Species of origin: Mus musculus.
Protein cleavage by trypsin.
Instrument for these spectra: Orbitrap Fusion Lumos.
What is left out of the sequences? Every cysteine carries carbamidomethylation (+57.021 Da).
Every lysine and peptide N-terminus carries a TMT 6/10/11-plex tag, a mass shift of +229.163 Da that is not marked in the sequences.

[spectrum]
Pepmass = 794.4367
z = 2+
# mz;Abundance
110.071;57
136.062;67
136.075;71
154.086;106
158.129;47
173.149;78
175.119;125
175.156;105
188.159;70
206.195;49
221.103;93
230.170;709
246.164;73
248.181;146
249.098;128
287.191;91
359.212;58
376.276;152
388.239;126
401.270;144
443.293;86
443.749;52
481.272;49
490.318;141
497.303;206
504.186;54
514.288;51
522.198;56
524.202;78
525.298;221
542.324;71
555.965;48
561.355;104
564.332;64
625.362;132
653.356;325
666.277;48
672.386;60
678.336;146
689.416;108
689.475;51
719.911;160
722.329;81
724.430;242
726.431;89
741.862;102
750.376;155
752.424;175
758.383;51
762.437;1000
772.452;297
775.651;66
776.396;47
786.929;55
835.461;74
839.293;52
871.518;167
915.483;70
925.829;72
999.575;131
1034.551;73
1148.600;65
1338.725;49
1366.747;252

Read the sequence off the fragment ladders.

The precursor at m/z 794.4367 with charge 2+ has a neutral mass of 1586.859 Da.

Series: y; read from: C-terminus; start: water plus a proton (19.018):
y1 376.276: +357.258 = K(+229.16)
y2 490.318: +114.042 = N
y3 561.355: +71.037 = A
y4 689.416: +128.061 = Q
From the last y ion to the whole peptide (MH+): 898.45 = an unread stretch

Stepping through the b ions from the N-terminus, beginning from a proton (1.007):
b1 287.191: +286.184 = G with the terminal +229.16
b2 388.239: +101.048 = T
b3 525.298: +137.059 = H
b4 653.356: +128.058 = Q
b5 752.424: +99.068 = V

b 752.424 plus y 689.416 differs from the neutral mass plus two protons by 147.03 = M(+15.99)

The match is the peptide GTHQVM[Oxidation]QANK. Its calculated mass is 1586.860 Da.

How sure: 99%
What each peak is:
parent-CH4SO^2: 762.437
tag ion: 230.170
b4: 653.356
y5-CH4SO: 772.452
a5: 724.430
b3: 525.298
a3: 497.303
b5: 752.424
y6-CH4SO: 871.518
y1: 376.276
y2: 490.318
a4: 625.362
y7-CH4SO: 999.575
b2: 388.239
y4: 689.416
y3: 561.355
b1: 287.191
b6-CH4SO: 835.461
b8-CH4SO: 1034.551
b9-CH4SO: 1148.600
y4-NH3: 672.386
immonium H: 110.071